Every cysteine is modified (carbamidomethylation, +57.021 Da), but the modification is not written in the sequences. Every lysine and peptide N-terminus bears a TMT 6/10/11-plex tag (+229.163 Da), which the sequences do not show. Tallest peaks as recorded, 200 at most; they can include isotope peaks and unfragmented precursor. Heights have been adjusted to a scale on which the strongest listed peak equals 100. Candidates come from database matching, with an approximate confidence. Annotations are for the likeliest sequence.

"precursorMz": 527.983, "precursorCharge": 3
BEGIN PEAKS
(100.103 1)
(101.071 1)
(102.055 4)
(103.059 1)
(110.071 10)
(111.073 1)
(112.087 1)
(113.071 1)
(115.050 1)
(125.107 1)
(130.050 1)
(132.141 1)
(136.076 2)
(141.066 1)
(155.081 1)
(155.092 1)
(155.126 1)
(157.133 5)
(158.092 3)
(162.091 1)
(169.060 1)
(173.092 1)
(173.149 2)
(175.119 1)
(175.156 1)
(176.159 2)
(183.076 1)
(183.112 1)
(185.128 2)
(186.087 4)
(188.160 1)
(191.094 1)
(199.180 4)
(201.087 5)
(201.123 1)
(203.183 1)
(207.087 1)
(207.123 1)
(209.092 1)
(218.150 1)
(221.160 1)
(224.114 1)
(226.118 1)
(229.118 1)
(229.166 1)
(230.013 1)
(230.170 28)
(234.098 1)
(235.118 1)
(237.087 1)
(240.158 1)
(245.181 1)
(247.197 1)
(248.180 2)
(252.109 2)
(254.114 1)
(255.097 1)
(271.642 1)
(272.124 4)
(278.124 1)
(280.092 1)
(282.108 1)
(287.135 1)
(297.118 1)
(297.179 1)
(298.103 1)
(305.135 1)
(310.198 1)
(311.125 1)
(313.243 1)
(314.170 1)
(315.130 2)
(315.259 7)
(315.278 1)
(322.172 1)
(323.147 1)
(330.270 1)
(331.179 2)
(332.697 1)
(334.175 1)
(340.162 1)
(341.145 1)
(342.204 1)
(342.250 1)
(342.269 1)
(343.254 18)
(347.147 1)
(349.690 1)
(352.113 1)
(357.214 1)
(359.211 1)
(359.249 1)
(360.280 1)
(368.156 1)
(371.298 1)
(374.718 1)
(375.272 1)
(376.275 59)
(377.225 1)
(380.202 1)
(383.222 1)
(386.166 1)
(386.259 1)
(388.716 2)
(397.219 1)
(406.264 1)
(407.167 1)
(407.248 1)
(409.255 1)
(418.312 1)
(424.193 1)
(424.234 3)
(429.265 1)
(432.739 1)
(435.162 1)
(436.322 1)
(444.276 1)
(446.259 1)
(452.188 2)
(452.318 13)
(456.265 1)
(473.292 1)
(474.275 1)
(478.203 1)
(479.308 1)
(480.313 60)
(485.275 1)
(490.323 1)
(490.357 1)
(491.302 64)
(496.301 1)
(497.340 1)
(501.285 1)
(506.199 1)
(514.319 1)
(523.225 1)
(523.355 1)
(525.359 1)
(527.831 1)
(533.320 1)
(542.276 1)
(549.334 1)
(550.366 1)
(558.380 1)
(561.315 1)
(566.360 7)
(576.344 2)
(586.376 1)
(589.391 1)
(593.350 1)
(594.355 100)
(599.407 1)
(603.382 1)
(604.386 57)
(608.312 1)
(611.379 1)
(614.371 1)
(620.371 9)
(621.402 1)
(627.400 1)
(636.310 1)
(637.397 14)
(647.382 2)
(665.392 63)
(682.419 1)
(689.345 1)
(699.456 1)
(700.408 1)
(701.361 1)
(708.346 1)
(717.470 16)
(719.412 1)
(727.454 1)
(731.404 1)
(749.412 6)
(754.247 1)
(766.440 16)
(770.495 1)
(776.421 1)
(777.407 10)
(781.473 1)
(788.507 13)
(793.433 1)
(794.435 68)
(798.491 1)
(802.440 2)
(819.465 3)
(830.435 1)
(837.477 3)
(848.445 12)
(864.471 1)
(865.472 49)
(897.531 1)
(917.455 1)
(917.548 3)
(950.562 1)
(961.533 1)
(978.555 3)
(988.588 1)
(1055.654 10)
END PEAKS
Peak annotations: 376.275 [y1]; 491.302 [y2]; 604.386 [y3]; 717.470 [y4]; 788.507 [y5]; 917.548 [y6]; 988.588 [y7]; 343.254 [b1]; 480.313 [b2]; 594.355 [b3]; 665.392 [b4]; 794.435 [b5]; 865.472 [b6]; 978.555 [b7]; 359.249 [y1-NH3]; 473.292 [y2-H2O]; 474.275 [y2-NH3]; 586.376 [y3-H2O]; 699.456 [y4-H2O]; 770.495 [y5-H2O]; 576.344 [b3-H2O]; 647.382 [b4-H2O]; 776.421 [b5-H2O]; 777.407 [b5-NH3]; 388.716 [b5-H2O++]; 848.445 [b6-NH3]; 424.234 [b6-H2O++]; 961.533 [b7-NH3]; 315.259 [a1]; 452.318 [a2]; 566.360 [a3]; 637.397 [a4]; 766.440 [a5]; 837.477 [a6]; 950.562 [a7]; 157.133 [internal AL-CO]; 158.092 [internal NA-CO]; 173.092 [internal AE-CO]; 183.076 [internal AE-H2O]; 185.128 [internal AL]; 186.087 [internal NA]; 201.087 [internal AE]; 201.123 [internal LD-CO]; 224.114 [internal HN-CO]; 229.118 [internal LD]; 252.109 [internal HN]; 254.114 [internal AEA-H2O]; 272.124 [internal AEA]; 297.118 [internal NAE-H2O]; 314.170 [internal EAL]; 315.130 [internal NAE]; 323.147 [internal HNA]; 342.204 [internal LLD]; 386.166 [internal NAEA]; 452.188 [internal HNAE]; 102.055 [immonium E]; 110.071 [immonium H]; 230.170 [whole tag]; 103.059 [immonium E isotope]; 111.073 [immonium H isotope]
Best hit: IHNAEALLDK 99%
Chemical formula: C65[13C]8H122N16[15N]2O20; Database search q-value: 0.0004; From protein: Septation ring formation regulator EzrA (ezrA, P64002); Location: 88-97; Residues whose order the peaks leave open: none

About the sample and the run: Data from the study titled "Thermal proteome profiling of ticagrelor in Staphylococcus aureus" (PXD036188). Species: Staphylococcus aureus. Two-dimensional thermal proteome profiling (temperature and ticagrelor concentration) was used to find proteins whose stability or abundance changes when Staphylococcus aureus lysate or live cells are exposed to the antiplatelet drug ticagrelor. This was part of a study of drug combinations in Gram-positive bacteria, where ticagrelor synergised with cationic antibiotics. Conditions of this sample: tmt mix: ticagrelor doses and temperatures (2D thermal proteome profiling). The digest was prepared with trypsin. Instrument | Q Exactive.